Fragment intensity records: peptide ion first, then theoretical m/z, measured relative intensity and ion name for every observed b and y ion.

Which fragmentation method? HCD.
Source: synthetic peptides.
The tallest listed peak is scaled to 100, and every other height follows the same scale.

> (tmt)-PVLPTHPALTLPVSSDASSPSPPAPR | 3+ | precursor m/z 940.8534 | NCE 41
175.12:7.0 "y1"
272.17:10.0 "y2"
343.21:1.0 "y3"
426.29:53.0 "b2"
437.77:64.0 "b6 2+"
440.26:4.0 "y4"
486.30:13.0 "b7 2+"
521.82:56.0 "b8 2+"
537.31:24.0 "y5"
539.38:100.0 "b3"
578.36:15.0 "b9 2+"
624.35:3.0 "y6"
628.88:2.0 "b10 2+"
636.43:6.0 "b4"
685.42:2.0 "b11 2+"
721.40:17.0 "y7"
737.48:77.0 "b5"
808.43:7.0 "y8"
874.53:36.0 "b6"
895.46:8.0 "y9"
966.50:37.0 "y10"
1042.62:2.0 "b8"
1081.53:4.0 "y11"
1168.56:5.0 "y12"
1255.59:11.0 "y13"
1354.66:4.0 "y14"
1451.71:34.0 "y15"
1564.80:2.0 "y16"
1665.84:2.0 "y17"

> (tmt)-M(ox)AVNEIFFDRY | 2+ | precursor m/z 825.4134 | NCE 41
182.08:4.0 "y1"
338.18:100.0 "y2"
377.21:10.0 "b1"
448.24:8.0 "b2"
453.21:4.0 "y3"
547.31:6.0 "b3"
600.28:7.0 "y4"
661.35:10.0 "b4"
747.35:13.0 "y5"
790.40:20.0 "b5"
860.43:29.0 "y6"
903.48:7.0 "b6"
989.47:9.0 "y7"
1103.52:19.0 "y8"
1202.58:18.0 "y9"
1273.62:39.0 "y10"

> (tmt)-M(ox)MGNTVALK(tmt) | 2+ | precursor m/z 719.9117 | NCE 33
376.28:100.0 "y1"
377.21:20.0 "b1"
489.36:44.0 "y2"
508.25:13.0 "b2"
560.40:64.0 "y3"
565.27:3.0 "b3"
659.47:26.0 "y4"
760.51:15.0 "y5"
780.36:8.0 "b5"
874.56:7.0 "y6"
879.43:10.0 "b6"
931.58:20.0 "y7"
950.46:10.0 "b7"
1062.62:11.0 "y8"

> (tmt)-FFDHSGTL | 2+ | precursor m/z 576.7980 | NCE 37
132.10:4.0 "y1"
233.15:10.0 "y2"
377.24:11.0 "b1"
388.70:63.0 "b4 2+"
432.22:30.0 "b5 2+"
460.73:22.0 "b6 2+"
511.25:8.0 "b7 2+"
514.26:2.0 "y5"
524.31:8.0 "b2"
639.33:100.0 "b3"
776.39:8.0 "b4"
863.42:2.0 "b5"

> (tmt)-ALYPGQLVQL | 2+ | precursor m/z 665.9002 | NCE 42
132.10:5.0 "y1"
260.16:5.0 "y2"
301.21:19.0 "b1"
414.29:48.0 "b2"
577.35:100.0 "b3"
674.41:1.0 "b4"
731.43:20.0 "b5"
859.49:39.0 "b6"
972.57:6.0 "b7"